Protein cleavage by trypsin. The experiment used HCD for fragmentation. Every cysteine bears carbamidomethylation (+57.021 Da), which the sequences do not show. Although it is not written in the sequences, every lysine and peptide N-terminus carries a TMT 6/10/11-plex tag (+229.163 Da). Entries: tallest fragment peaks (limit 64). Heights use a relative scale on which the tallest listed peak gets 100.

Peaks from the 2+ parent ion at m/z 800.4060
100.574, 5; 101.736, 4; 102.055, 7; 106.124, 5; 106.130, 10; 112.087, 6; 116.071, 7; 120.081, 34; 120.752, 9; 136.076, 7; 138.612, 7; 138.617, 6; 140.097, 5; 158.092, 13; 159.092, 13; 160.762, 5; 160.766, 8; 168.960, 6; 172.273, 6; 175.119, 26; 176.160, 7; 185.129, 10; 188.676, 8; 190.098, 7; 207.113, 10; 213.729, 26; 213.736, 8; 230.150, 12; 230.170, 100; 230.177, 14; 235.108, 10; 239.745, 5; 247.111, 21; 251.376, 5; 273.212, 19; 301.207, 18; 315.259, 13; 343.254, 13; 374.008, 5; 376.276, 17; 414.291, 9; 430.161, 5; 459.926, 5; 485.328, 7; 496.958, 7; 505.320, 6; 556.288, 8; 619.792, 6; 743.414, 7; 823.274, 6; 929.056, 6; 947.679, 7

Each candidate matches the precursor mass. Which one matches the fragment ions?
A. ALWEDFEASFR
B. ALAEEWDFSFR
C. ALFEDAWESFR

B fits best.

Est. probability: 99%
Fragment matches: 102.06 is E immonium, 112.09 is R-NH3 immonium, 120.08 is F immonium, 158.09 is y1-NH3+, 159.09 is W immonium, 175.12 is y1+, 230.17 is tag ion, 273.21 is a1+, 301.21 is b1+, 414.29 is b2+, 485.33 is b3+, 556.29 is y4+, 743.41 is b5+